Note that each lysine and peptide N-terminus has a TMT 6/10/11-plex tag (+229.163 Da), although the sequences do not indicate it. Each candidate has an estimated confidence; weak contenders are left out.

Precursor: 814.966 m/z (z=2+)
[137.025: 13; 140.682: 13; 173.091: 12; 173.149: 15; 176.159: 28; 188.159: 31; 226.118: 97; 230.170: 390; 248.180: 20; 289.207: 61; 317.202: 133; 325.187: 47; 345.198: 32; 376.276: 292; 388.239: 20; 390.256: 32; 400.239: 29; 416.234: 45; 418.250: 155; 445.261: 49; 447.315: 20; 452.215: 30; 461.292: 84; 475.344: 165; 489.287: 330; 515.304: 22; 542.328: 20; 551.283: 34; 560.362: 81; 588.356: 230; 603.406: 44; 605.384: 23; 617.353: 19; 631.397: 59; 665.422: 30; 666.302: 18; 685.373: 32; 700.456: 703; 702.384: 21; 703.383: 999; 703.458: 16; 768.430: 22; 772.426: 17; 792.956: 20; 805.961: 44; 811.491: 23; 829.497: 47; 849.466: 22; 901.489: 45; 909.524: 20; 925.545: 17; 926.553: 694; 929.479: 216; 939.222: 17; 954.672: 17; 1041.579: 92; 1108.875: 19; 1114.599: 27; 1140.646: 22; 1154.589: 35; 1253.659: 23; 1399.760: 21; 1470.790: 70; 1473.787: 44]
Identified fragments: y1 +K at 376.276; y2 +V at 475.344; y3 +Q at 603.406; y4 +P at 700.456; y5 +E at 829.497; y6 +P at 926.553; y7 +D at 1041.579; y8 +V at 1140.646; b1 +S at 317.202; b2 +T at 418.250; b3 +A at 489.287; b4 +V at 588.356; b5 +D at 703.383; b7 +PE at 929.479; b9 +PQ at 1154.589; b10 +V at 1253.659; y5-H2O at 811.491; y6-NH3 at 909.524; b2-H2O at 400.239; b5-H2O at 685.373; a1 at 289.207; a2 at 390.256; a3 at 461.292; a4 at 560.362; a7 at 901.489; precursor-H2O++ at 805.961; int(TA) at 173.091; int(PQ) at 226.118; int(PQV) at 325.187; int(PEPQ) at 452.215; int(PEPQV) at 551.283; intact tag at 230.170
Putative peptide: STAVDPEPQVK (confidence 99%)
Monoisotopic mass: 1627.9187 Da; Explained intensity: 86%; Backbone bonds with an ion: 10 of 10; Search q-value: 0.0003; Protein: Heterochromatin protein 1-binding protein 3 (HP1BP3, A0A8I3N1I6); Protein's organism: Canis lupus; Neutral mass: 1627.917 Da; Order not fixed by the main ion series: none

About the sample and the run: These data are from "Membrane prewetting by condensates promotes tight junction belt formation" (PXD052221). The material is from Canis lupus familiaris. Experimental condition: strain: MDCK-II. Digestion of the proteins employed trypsin. The measurements were made on Orbitrap Fusion Lumos.